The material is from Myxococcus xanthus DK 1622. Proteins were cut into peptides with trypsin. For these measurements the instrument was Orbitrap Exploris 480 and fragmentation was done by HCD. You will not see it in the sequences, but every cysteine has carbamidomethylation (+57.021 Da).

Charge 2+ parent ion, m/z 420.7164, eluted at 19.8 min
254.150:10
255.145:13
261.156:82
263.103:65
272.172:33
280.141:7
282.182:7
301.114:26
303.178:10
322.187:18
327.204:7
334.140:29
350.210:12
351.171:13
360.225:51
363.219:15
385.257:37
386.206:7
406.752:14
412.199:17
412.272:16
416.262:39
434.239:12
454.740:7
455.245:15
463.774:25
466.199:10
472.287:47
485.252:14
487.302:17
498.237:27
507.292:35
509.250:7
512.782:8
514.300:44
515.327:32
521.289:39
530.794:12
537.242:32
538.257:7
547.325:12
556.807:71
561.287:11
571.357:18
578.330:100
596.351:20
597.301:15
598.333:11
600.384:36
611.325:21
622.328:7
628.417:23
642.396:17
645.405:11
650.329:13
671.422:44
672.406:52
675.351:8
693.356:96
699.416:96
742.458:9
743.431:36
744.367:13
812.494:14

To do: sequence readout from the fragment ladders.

Neutral precursor mass: 839.418 Da, from m/z 420.7164 at charge 2+.

Reading from the C-terminal end, the y series starts at water plus a proton (19.018):
y(n) 261.156: +242.138 = perhaps E + L/I, or K + N (order unknown)
y(n) 360.225: +99.069 = V
y(n) 507.292: +147.067 = F
y(n) 578.330: +71.038 = A
y(n) 693.356: +115.026 = D
Last y ion to whole peptide (MH+): 147.07 = F

b ions in order from the N-terminus, measured from a proton (1.007):
b2 263.103: +262.096 = perhaps D + F, or M + M (order unknown)
b3 334.140: +71.037 = A

These singly charged ions give only part of the sequence: FDAFV[242.138].

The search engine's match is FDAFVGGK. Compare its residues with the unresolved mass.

The gap of 242.138 is GGK, calculated 242.138.
The whole peptide comes to 839.418 Da, against 839.418 measured.

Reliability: 0.99
What each peak is: y5++ = 254.150; y3 = 261.156; b2 = 263.103; b3 = 334.140; y4 = 360.225; prec-NH3++ = 412.199; y5 = 507.292; y6 = 578.330; y7-H2O = 675.351; y7 = 693.356
Probable co-eluting peptide: FADNLGKELPR/3 at m/z 420.56, with y2 = 272.172; y3 = 385.257; y4 = 514.300; y5 = 642.396; y6 = 699.416; y7 = 812.494